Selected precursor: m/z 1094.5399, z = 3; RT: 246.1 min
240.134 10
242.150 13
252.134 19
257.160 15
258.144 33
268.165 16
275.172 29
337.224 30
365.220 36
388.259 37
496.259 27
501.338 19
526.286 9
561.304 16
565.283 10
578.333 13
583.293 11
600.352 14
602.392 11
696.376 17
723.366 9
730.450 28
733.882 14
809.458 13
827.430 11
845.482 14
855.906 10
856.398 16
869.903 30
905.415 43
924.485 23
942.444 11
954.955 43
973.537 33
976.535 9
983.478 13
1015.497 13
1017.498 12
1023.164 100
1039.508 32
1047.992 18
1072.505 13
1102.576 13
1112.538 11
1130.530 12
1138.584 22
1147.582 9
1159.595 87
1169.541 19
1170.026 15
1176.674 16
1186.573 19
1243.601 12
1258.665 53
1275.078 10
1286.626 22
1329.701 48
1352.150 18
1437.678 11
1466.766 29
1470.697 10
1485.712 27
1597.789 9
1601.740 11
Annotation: 275.17 -> y2, 388.26 -> y3, 501.34 -> y4, 602.39 -> y5, 730.45 -> y6, 845.48 -> y7, 973.54 -> y9, 1102.58 -> y10, 1159.60 -> y11, 1258.67 -> y12, 1329.70 -> y13, 1466.77 -> y14, 733.88 -> y14++, 1597.79 -> y15, 1072.51 -> y20++, 1186.57 -> y22++, 1286.63 -> y24++, 1352.15 -> y25++, 1485.71 -> y28++, 1023.16 -> y29+++, 578.33 -> b6, 257.16 -> y2-H2O, 258.14 -> y2-NH3, 561.30 -> b6-NH3, 242.15 -> int. LQ, 252.13 -> int. PPG, 268.17 -> int. PGI, 365.22 -> int. PPGI, 496.26 -> int. PPGIM, 583.29 -> int. PPGIMS
Best hit: VNPPGIMSILDDVC(+57.02)ATMHAVGEGADQTLLQK as its M+1 isotope
Confidence: 0.90
Elemental formula: C139H230N38O47S3
Calculated mass: 3279.5938 Da
Share of listed intensity explained: 60%
Cleavages seen: 19 of 30
From protein: Unconventional myosin-Ie (MYO1E, Q12965)
Taxon: Homo sapiens
Measured neutral mass: 3280.598 Da (M+1 peak)

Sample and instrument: Species of origin: Homo sapiens. The sample: material: cell line; strain: OVCAR5. Digestion: trypsin. Fragmentation: HCD.